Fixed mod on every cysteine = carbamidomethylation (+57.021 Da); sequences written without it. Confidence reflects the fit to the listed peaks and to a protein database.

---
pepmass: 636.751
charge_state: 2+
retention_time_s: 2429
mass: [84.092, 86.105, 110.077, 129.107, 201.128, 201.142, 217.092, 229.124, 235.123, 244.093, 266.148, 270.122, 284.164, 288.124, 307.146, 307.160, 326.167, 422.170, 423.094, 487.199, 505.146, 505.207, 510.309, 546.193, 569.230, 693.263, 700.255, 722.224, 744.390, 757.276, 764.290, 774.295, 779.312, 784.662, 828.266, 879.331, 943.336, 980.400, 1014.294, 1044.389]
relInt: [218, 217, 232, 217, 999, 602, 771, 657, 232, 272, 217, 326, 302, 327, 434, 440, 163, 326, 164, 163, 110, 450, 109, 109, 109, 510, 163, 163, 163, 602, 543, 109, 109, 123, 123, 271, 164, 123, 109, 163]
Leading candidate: DLTDAGMM(+15.99)DCK [65%] or DLTDAGM(+15.99)MDCK [35%]
Too few site-determining ions to place the modification firmly.
Organism: Helicobacter pylori
Ions assigned under the best match:
mz,ion
201.128,a2
229.124,b2
307.146,y2
422.170,y3
700.255,y5
757.276,y6
943.336,y8
1044.389,y9

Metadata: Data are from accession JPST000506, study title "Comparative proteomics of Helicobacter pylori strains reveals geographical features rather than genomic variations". Recorded for this sample: organism: Helicobacter pylori. Proteolysis was carried out with trypsin.